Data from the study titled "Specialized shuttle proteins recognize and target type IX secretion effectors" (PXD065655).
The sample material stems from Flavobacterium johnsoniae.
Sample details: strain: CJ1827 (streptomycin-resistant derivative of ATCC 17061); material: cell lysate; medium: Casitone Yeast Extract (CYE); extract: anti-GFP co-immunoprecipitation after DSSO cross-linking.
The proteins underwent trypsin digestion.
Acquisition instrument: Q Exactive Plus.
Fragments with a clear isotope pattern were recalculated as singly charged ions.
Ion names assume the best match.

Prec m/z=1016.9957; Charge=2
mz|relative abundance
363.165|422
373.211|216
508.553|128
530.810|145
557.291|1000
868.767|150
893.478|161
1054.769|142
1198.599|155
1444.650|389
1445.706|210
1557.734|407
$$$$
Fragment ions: y3 at 373.211; y5 at 557.291; y13 at 1444.650; y14 at 1557.734; b3 at 363.165
Candidate: YAQILNNTNTDDIPSPEK 90%
Monoisotopic mass: 2031.9749 Da
Error: +1.0 ppm
Intensity explained: 69%
Backbone bonds with an ion: 5 of 17
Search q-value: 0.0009
Precursor neutral mass: 2031.977 Da